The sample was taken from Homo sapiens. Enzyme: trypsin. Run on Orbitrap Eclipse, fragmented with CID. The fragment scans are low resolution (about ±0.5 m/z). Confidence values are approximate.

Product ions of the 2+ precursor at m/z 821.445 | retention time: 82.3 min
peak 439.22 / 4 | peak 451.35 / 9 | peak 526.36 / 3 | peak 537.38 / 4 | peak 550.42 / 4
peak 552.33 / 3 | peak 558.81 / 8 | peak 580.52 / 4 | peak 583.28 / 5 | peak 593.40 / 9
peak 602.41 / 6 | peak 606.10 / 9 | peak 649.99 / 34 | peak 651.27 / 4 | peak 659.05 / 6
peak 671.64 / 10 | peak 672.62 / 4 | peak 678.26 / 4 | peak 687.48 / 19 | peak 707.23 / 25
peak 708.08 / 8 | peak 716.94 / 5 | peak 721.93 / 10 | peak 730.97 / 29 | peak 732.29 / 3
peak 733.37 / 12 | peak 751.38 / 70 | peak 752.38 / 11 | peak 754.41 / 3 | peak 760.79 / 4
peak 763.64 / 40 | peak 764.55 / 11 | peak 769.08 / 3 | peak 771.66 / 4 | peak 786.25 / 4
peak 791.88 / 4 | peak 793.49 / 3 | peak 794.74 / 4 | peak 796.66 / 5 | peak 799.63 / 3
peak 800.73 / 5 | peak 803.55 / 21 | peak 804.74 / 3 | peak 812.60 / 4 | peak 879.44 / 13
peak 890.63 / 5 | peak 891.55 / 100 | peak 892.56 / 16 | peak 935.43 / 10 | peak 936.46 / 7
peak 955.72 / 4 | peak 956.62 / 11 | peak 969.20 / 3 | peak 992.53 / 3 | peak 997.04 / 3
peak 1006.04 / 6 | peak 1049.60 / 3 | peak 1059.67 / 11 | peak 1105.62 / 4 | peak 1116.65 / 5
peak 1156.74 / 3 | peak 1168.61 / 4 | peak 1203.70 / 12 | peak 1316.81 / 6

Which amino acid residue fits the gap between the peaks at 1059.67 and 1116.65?
The gap amounts to 56.98; the matching residue is glycine (G) at residue mass 57.02.

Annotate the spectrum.
439.22,y4+
526.36,y5+ +S
583.28,y6+ +G
751.38,y8+ +PA
879.44,y9+ +Q
992.53,y10+ +L
1105.62,y11+ +L
537.38,b2+ +[TMTpro]-TM
763.64,b4+ +LL
891.55,b5+ +Q
1059.67,b7+ +PA
1116.65,b8+ +G
1203.70,b9+ +S
1316.81,b10+ +L
733.37,y8-H2O+
812.60,p-H2O++
752.38,y8+ 13C
764.55,b4+ 13C
892.56,b5+ 13C

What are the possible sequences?
1. [TMTpro]-TMLLQPAGSLGSY 0.99

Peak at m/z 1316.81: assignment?
The peak at m/z 1316.81 belongs to b10+, i.e. the first 10 residues (TMLLQPAGSL), charge 1+.

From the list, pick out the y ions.
y4, y5, y6, y8, y9, y10 and y11.

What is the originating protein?
Prostaglandin-H2 D-isomerase (PTGDS, P41222), residues 93 to 105.

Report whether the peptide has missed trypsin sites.
No missed cleavages.